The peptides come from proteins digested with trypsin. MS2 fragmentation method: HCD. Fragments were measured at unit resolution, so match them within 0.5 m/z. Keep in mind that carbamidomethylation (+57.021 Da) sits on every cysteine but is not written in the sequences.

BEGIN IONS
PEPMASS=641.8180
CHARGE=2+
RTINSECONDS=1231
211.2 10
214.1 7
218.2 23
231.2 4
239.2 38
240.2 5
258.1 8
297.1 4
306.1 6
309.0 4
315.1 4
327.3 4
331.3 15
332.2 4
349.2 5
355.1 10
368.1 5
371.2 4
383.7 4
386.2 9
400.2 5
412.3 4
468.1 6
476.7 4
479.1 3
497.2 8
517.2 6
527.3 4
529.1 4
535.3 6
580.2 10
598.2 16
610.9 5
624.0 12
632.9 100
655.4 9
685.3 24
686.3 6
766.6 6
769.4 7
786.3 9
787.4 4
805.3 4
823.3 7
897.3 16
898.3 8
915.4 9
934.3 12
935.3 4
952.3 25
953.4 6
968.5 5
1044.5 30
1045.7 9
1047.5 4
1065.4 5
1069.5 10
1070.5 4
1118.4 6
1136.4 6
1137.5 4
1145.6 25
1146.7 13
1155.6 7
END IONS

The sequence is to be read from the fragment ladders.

The precursor m/z of 641.8180 at charge 2+ translates to a neutral mass of 1281.621 Da.

The y ions, taken from the C-terminus, build up from water plus a proton (19.018):
y2 218.2: +199.2 = a gap that could be A + K/Q
y3 331.3: +113.1 = L/I
y ion 517.2: +185.9 = a gap that could be W, or A + D, or E + G, or S + V
y ion 685.3: +168.1 = a gap that could be A + P
y ion 786.3: +101.0 = T
y ion 915.4: +129.1 = E
y ion 1044.5: +129.1 = E
y ion 1145.6: +101.1 = T
End of the y ladder to MH+: 137.0 = H

b series, read from the N-terminus, beginning at a proton (1.007):
b2 239.2: +238.2 = a gap that could be H + T
b3 368.1: +128.9 = E
b4 497.2: +129.1 = E
b5 598.2: +101.0 = T
b ion 823.3: +225.1 = a gap that could be K/Q + P
b ion 952.3: +129.0 = E
b ion 1065.4: +113.1 = L/I
b ion 1136.4: +71.0 = A
Gap between the last b ion and the whole peptide (MH+, less water): 128.2 = K/Q

From b 823.3, y 517.2 and the neutral mass: 56.9 = G

Sequence with mass gaps: HTEET<168.1>GELA(K/Q). L stands for leucine or isoleucine, which have the same mass.

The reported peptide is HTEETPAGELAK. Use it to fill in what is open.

- PA: calculated 168.090, observed 168.1
Peptide mass: 1281.620 Da (calculated).

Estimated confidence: firm
Ions assigned: 218.2 y_2, 331.3 y_3, 517.2 y_5, 685.3 y_7, 786.3 y_8, 915.4 y_9, 1044.5 y_10, 1145.6 y_11, 239.2 b_2, 368.1 b_3, 497.2 b_4, 598.2 b_5, 823.3 b_8, 952.3 b_9, 1065.4 b_10, 1136.4 b_11, 769.4 y_8-NH3, 479.1 b_4-H2O, 580.2 b_5-H2O, 805.3 b_8-H2O, 934.3 b_9-H2O, 1047.5 b_10-H2O, 1118.4 b_11-H2O, 211.2 a_2, 632.9 prec-H2O^2+, 686.3 y_7 isotope, 787.4 y_8 isotope, 935.3 b_9-H2O isotope, 953.4 b_9 isotope, 1045.7 y_10 isotope, 1137.5 b_11 isotope, 1146.7 y_11 isotope